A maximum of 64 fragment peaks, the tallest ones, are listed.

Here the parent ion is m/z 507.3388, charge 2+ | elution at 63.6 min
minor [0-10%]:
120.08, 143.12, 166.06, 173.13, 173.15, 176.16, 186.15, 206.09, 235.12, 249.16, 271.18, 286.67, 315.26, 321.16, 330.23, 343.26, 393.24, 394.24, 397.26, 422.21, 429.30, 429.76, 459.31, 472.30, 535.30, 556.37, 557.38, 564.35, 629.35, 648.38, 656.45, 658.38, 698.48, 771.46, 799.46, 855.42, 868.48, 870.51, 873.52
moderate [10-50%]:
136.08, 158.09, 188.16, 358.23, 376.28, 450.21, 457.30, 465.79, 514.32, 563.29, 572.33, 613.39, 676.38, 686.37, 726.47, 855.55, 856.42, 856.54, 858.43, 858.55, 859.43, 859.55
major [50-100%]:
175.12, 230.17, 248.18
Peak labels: y1 +R 175.12; y5 557.38; y6 +V 656.45; b1 +[TMT6plex]-Q 358.23; b2 +V 457.30; b3 +V 556.37; b4 +G 613.39; b5 +L 726.47; y1-NH3 158.09; y2-NH3 271.18; a1 330.23; a2 429.30; a5 698.48; tag ion 230.17
Possible peptides:
1. [TMT6plex]-QVVGLIR - near certain
PTMs: a TMT 6/10/11-plex tag on the N-terminus | Formula: C43[13C]4H85N12[15N]O11 | Monoisotopic mass: 1012.6596 Da | Mass error: +3.4 ppm | Matched intensity: 34% | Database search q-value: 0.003 | Protein: SH3 and multiple ankyrin repeat domains protein 3 (Shank3, Q4ACU6) | Protein positions: 644-650 | Measured neutral mass: 1012.663 Da

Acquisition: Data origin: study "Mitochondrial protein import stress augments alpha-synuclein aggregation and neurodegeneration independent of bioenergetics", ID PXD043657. Sample origin: Mus musculus. Sample conditions: material: spinal cord, Triton X-100 insoluble fraction; extract: 0.5% Triton X-100 insoluble fraction. For digestion, trypsin was used. Mass spectrometer: Orbitrap Fusion Lumos.